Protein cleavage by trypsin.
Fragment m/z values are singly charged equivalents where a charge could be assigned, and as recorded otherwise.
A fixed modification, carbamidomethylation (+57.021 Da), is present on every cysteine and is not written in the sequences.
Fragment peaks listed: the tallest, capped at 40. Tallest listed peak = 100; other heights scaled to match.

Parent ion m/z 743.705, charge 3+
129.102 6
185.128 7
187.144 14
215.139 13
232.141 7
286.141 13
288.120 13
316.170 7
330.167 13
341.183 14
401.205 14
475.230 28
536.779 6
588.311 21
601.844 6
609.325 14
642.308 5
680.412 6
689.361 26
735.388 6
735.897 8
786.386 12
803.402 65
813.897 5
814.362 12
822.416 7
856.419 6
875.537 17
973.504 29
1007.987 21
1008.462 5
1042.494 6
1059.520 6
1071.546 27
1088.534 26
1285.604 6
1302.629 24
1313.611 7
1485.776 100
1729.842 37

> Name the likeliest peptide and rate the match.
  ITDAVSPDKDVDGLNTINEGR (prob. 0.99)

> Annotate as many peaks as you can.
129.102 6 unknown
185.128 7 unknown
187.144 14 a2
215.139 13 b2
232.141 7 y2
286.141 13 internal DAV
288.120 13 internal TDA
316.170 7 unknown
330.167 13 b3
341.183 14 internal PDK
401.205 14 b4
475.230 28 y4
536.779 6 unknown
588.311 21 y5
601.844 6 unknown
609.325 14 unknown
642.308 5 unknown
680.412 6 unknown
689.361 26 y6
735.388 6 unknown
735.897 8 unknown
786.386 12 unknown
803.402 65 y7
813.897 5 unknown
814.362 12 unknown
822.416 7 unknown
856.419 6 y16-H2O++
875.537 17 unknown
973.504 29 y9
1007.987 21 y19++
1008.462 5 unknown
1042.494 6 unknown
1059.520 6 unknown
1071.546 27 unknown
1088.534 26 y10
1285.604 6 y12-NH3
1302.629 24 y12
1313.611 7 b13
1485.776 100 unknown
1729.842 37 y16

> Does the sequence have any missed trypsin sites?
Yes, 1; the enzyme did not cut after K9.